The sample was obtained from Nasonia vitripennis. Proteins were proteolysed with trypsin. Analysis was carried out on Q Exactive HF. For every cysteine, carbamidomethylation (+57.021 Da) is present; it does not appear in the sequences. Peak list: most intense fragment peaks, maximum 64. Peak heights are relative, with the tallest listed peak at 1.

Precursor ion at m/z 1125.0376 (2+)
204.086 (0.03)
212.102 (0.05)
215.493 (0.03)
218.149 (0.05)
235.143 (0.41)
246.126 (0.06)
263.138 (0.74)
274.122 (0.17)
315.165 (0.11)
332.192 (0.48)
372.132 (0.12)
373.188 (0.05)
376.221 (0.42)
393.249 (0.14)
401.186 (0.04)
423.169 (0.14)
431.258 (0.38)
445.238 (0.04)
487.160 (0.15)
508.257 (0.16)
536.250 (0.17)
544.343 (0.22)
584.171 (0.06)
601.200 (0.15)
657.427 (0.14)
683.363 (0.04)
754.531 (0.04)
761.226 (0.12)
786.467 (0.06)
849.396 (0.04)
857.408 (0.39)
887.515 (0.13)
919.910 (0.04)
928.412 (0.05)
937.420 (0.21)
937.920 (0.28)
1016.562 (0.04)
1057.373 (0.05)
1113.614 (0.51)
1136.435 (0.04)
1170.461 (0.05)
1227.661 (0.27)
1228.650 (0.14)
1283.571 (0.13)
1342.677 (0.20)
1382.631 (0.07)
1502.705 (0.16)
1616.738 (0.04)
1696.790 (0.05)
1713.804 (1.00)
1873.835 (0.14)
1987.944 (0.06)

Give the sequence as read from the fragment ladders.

The 2+ precursor ion, m/z 1125.0376, has neutral mass 2248.061 Da.

y ions read from the C-terminal end; the starting point is water plus a proton (19.018):
y2 218.149: +199.131 = a gap that may be A + K (this step gives no order)
y3 332.192: +114.043 = N
y4 431.258: +99.066 = V
y5 544.343: +113.085 = L/I
y6 657.427: +113.084 = L/I
y7 786.467: +129.040 = E
y8 887.515: +101.048 = T
y9 1016.562: +129.047 = E
y10 1113.614: +97.052 = P
y11 1227.661: +114.047 = N
y12 1342.677: +115.016 = D
y13 1502.705: +160.028 = C(+57.02)
y14 1616.738: +114.033 = N
y15 1713.804: +97.066 = P
y16 1873.835: +160.031 = C(+57.02)
The whole peptide (MH+) lies 375.23 above the last y ion, matching a gap, not read here

b ladder, read from the N-terminal end, beginning with a proton (1.007):
b2 263.138: +262.131 = a gap that may be V + Y (this step gives no order)
b3 376.221: +113.083 = L/I
b4 536.250: +160.029 = C(+57.02)
b 1136.435: +600.185 = a gap, not read here

That gives [262.131 Da]LCPNCDNPETELLVN[199.131 Da]; these steps do not settle the rest. Any L could be I.

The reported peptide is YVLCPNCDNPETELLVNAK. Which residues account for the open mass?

Gap 262.131 -> YV (262.132)
Gap 199.131 -> AK (199.132)
The whole peptide comes to 2248.050 Da, against 2248.061 measured.

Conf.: secure
Peaks accounted for:
| m/z | ion |
|---|---|
| 218.15 | y2 |
| 332.19 | y3 |
| 431.26 | y4 |
| 544.34 | y5 |
| 657.43 | y6 |
| 786.47 | y7 |
| 887.52 | y8 |
| 1016.56 | y9 |
| 1113.61 | y10 |
| 1227.66 | y11 |
| 1342.68 | y12 |
| 1502.71 | y13 |
| 1616.74 | y14 |
| 1713.80 | y15 |
| 857.41 | y15^2 |
| 1873.84 | y16 |
| 937.42 | y16^2 |
| 263.14 | b2 |
| 376.22 | b3 |
| 536.25 | b4 |
| 1136.44 | b9 |
| 315.17 | y3-NH3 |
| 1696.79 | y15-NH3 |
| 928.41 | y16-H2O^2 |
| 235.14 | a2 |
| 508.26 | a4 |
| 212.10 | internal-PN |
| 246.13 | internal-LC-CO |
| 274.12 | internal-LC |
| 372.13 | internal-CPN |
| 373.19 | internal-VLC |
| 487.16 | internal-PNCD |
| 601.20 | internal-PNCDN |
| 683.36 | internal-PETELL |
| 937.92 | y16^2 13C |